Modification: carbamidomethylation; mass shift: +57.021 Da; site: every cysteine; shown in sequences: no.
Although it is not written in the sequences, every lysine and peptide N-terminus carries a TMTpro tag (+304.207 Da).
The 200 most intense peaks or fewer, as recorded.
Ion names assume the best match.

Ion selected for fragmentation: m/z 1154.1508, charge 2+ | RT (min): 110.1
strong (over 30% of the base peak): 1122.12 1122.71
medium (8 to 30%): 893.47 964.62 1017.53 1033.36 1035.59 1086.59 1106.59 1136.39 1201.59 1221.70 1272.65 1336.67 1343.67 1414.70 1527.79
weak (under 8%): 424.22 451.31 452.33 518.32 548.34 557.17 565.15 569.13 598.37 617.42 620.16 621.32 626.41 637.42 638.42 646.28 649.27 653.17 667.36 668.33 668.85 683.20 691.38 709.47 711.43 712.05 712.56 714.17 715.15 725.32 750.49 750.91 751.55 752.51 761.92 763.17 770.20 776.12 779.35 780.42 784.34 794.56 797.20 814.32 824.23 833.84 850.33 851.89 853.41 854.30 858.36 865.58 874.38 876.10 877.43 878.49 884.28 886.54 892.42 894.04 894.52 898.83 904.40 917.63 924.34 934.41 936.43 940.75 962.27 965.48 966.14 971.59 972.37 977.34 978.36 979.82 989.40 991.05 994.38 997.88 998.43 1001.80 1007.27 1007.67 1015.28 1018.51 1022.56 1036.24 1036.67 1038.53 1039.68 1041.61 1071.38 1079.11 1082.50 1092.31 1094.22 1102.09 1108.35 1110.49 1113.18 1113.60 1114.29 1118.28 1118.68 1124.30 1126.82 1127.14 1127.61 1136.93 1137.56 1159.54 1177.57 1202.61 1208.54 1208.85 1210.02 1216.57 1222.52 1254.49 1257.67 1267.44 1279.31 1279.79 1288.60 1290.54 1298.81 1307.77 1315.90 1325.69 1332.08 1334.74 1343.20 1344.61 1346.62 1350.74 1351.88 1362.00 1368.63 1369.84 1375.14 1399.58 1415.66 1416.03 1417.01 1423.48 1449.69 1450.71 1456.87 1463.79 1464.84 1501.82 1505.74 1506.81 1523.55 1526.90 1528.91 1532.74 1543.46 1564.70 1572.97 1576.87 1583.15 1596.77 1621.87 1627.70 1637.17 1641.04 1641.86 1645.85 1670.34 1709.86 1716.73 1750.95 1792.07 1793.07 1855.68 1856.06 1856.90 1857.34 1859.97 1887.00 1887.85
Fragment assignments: y1 451.31 | y2 598.37 | y3 711.43 | y5 971.59 | y6 1086.59 | y7 1201.59 | y8 1272.65 | y9 1343.67 | y10 1414.70 | y11 1527.79 | y14 1856.06 | b3 667.36 | b4 780.42 | b5 893.47 | b6 964.62 | b7 1035.59 | b8 1106.59 | b9 1221.70 | b10 1336.67 | b11 1449.69 | b12 1596.77 | b13 1709.86 | y9-H2O 1325.69 | b7-H2O 1017.53 | a4 752.51 | b3+i 668.33 | b6+i 965.48 | y7+i 1202.61 | b9+i 1222.52 | y9+i 1344.61 | y10+i 1415.66 | b11+i 1450.71 | y11+i 1528.91
Best candidate: FNTLLAAADDLM[+15.9949]LFK [99%]
Modifications: oxidation on M12 | Molecular formula: C94[13C]14H173N19[15N]4O29S | Calculated mass: 2306.2841 Da | Intensity explained: 28% | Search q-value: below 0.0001 | Observed mass: 2306.287 Da | Stretches of unproven order: N2-T3

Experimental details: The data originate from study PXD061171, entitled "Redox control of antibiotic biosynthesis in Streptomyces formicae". Species of origin: Streptomyces formicae. Proteolysis: trypsin. MS instrument: Orbitrap Eclipse | fragmentation: CID. MS2 resolution: low (0.5 m/z tolerance).